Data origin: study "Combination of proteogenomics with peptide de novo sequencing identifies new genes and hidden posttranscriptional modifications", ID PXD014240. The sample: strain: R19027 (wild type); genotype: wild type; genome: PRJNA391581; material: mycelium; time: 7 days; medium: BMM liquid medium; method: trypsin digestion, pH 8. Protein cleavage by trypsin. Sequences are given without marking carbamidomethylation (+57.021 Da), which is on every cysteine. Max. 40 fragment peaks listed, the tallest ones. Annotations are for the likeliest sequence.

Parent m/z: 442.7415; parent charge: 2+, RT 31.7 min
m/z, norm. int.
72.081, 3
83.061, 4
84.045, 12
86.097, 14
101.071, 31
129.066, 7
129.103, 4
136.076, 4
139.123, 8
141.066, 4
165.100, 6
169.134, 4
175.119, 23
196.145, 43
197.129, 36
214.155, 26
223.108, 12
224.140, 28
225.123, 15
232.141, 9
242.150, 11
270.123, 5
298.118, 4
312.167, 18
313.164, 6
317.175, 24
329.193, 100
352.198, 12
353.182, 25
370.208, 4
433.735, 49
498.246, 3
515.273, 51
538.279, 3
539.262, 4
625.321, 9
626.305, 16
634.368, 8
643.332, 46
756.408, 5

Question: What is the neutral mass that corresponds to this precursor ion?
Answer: Mass (neutral) 883.468 Da, computed as (m/z − 1.00728) × 2.

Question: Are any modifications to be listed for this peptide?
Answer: No modifications to list.

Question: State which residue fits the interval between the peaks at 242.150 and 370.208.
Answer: Gap: 128.058 | Match: glutamine (Q) | Residue mass: 128.059

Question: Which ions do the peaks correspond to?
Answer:
- 84.05: immonium Q-NH3
- 86.10: immonium L/I
- 101.07: a1
- 175.12: y1
- 214.16: a2
- 224.14: b2-H2O
- 225.12: b2-NH3
- 232.14: y2
- 242.15: b2
- 312.17: y3-NH3
- 329.19: y3
- 352.20: b3-H2O
- 353.18: b3-NH3
- 370.21: b3
- 433.74: precursor-H2O²⁺
- 498.25: y4-NH3
- 515.27: y4
- 538.28: b4-H2O
- 539.26: b4-NH3
- 626.31: y5-NH3
- 643.33: y5

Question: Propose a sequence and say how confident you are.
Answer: QLQWPGR (0.99)

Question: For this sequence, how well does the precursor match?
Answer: Compared with the calculated m/z (442.7405), the error amounts to +2.3 ppm.